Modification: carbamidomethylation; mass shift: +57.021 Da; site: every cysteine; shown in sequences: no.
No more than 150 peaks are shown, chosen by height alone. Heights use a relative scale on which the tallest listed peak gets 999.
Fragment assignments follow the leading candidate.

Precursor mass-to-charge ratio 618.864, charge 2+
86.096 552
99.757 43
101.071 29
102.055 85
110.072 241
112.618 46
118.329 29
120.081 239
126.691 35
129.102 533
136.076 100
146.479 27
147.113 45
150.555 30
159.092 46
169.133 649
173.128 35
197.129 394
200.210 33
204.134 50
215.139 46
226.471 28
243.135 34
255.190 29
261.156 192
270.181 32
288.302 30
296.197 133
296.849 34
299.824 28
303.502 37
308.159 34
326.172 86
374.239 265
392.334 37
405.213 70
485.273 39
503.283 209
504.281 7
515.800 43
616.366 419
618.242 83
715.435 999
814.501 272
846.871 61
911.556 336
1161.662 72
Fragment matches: y1 +K = 147.113 | y2 +G = 204.134 | y3 +G = 261.156 | y4 +L = 374.239 | y5 +E = 503.283 | y6 +L = 616.366 | y7 +V = 715.435 | y8 +V = 814.501 | y9 +P = 911.556 | b3 +[-17.0265]-QLT = 326.172 | y1-H2O = 129.102 | y5-H2O = 485.273 | b3-H2O = 308.159 | b4-H2O = 405.213 | a2 = 197.129 | internal LT = 215.139 | internal LE = 243.135 | internal PVV = 296.197 | L/I immonium = 86.096 | Q immonium = 101.071 | E immonium = 102.055
First choice: [-17.0265]-QLTPVVLELGGK
P(correct): 99%
PTMs: cyclisation to pyroglutamate on the N-terminus | Molecular formula: C57H97N13O17 | Explained intensity: 70% | Backbone bonds with an ion: 9 of 11 | Organism: Schistosoma mansoni | Neutral mass: 1235.713 Da | Order not shown by the fragments: Q1-T3

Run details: The sample comes from Schistosoma mansoni. Sample details: material: esophageal fragment; time: adult, 45 days after mouse infection. Proteolytic enzyme: trypsin.